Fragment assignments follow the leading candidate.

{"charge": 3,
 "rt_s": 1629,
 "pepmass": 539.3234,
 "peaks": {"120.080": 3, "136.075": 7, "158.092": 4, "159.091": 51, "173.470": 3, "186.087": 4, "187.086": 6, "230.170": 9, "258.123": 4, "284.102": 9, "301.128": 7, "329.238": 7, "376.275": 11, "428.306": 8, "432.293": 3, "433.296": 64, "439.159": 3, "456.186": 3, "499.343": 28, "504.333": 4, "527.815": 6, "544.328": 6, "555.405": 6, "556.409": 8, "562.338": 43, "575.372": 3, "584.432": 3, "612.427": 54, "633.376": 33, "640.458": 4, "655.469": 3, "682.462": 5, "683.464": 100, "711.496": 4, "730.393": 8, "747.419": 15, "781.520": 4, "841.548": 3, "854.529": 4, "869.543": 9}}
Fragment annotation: 376.275 = y1 +K[TMT6plex], 433.296 = y2 +G, 562.338 = y3 +E, 633.376 = y4 +A, 747.419 = y5 +N, 329.238 = b1 +[TMT6plex]-V, 428.306 = b2 +V, 499.343 = b3 +A, 612.427 = b4 +L, 683.464 = b5 +A, 869.543 = b6 +W, 544.328 = y3-18, 730.393 = y5-17, 584.432 = a4, 655.469 = a5, 841.548 = a6, 158.092 = internal NA-28, 186.087 = internal NA, 258.123 = internal AW, 301.128 = internal WN, 159.091 = Imm-W, 230.170 = intact tag
Sequence: [TMT6plex]-VVALAWNAEGK[TMT6plex]
Confidence in the match: very strong, 99%
Mods: a TMT 6/10/11-plex tag on the N-terminus and a TMT 6/10/11-plex tag on K11
Theoretical neutral mass: 1614.9499 Da
Mass error: -1.0 ppm
Cleavages seen: 10 of 10
Neutral mass: 1614.948 Da
Order not shown by the fragments: none
Probable second peptide in the scan: [TMT6plex]-LAILAAQEAGAK[TMT6plex] (3+), giving 504.333 = y3, 575.372 = y4, 640.458 = b4, 711.496 = b5

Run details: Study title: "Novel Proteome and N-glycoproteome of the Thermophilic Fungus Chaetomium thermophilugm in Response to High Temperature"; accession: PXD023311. Source organism: Thermochaetoides thermophila. Recorded for this sample: strain: CGMCC 3.17990; material: mycelium; medium: CCM medium; time: 3 days growth; temperature: 30, 50 and 55 °C mixed in one TMT set; fraction: 17. Protein digestion was performed with trypsin. Instrument: Q Exactive Plus (fragmentation by HCD).